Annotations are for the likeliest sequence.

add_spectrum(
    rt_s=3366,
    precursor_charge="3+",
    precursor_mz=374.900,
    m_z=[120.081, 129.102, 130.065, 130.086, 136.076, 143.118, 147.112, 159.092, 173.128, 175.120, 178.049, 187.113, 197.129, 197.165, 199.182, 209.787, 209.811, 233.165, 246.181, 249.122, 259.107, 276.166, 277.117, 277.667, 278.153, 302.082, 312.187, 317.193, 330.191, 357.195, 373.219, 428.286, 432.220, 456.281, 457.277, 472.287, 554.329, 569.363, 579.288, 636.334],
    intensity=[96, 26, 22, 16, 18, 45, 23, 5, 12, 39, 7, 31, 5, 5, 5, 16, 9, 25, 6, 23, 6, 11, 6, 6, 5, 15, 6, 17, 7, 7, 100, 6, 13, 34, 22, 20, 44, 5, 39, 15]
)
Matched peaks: 147.112 y1 | 246.181 y2 | 457.277 y4 | 554.329 y5 | 277.667 y5²⁺ | 456.281 b4 | 569.363 b5 | 129.102 y1-H2O | 130.086 y1-NH3 | 428.286 a4
Best hit: KVDILPPNVK, secure
Mods: none | Intensity explained: 23% | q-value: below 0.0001 | Precursor neutral mass: 1121.678 Da | Order taken from the database: K1-I4, P7-N8

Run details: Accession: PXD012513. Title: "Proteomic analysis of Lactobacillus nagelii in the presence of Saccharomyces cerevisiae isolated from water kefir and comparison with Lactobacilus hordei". Sample conditions: organism: Liquorilactobacillus hordei; strain: TMW 1.1822; material: whole culture cells; treatment: none (single culture); time: 10 hour; medium: water kefir medium. Peptides were produced with trypsin as the protease. Instrument: Q Exactive HF, HCD.